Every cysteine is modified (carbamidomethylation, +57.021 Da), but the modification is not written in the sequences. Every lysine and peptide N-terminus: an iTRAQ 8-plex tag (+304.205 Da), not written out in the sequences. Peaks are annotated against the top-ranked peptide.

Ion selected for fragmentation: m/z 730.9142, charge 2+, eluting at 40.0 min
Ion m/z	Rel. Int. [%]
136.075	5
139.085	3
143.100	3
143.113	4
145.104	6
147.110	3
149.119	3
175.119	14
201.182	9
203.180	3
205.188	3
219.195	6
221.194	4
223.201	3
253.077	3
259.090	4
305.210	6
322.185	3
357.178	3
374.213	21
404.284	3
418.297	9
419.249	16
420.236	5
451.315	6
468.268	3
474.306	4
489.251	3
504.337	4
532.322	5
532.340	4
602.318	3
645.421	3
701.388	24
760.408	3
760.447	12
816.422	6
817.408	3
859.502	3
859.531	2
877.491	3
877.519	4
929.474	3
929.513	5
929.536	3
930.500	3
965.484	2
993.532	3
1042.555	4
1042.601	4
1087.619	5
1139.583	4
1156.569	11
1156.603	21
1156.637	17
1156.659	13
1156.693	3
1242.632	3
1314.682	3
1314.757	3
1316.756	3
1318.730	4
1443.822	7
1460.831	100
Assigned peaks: [(175.12, "y1 +R"), (374.21, "y3 +QA"), (602.32, "y5 +ID"), (701.39, "y6 +V"), (816.42, "y7 +D"), (929.51, "y8 +L"), (1042.60, "y9 +L"), (419.25, "b1 +N"), (532.34, "b2 +L"), (645.42, "b3 +L"), (760.45, "b4 +D"), (859.53, "b5 +V"), (1087.62, "b7 +ID"), (504.34, "a2"), (1460.83, "p"), (357.18, "int(IDQ)"), (305.21, "tag ion")]
Putative IDs:
- NLLDVIDQAR [99%]
PTMs: only the fixed ones
Molecular formula: C56[13C]7H109N18[15N]O20
Theoretical neutral mass: 1459.8301 Da
Share of listed intensity explained: 50%
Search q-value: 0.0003
Protein match: Focal adhesion kinase 1 (PTK2, A0ABI7WG58)
Protein positions: 1089-1098
Protein's organism: Felis catus
Neutral mass: 1459.814 Da
Residues the ladder does not order: I6-D7, Q8-A9

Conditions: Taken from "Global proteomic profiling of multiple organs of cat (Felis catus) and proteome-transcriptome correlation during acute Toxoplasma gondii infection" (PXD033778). The sample originates from Felis catus. The digestion used trypsin. MS instrument: TripleTOF 5600.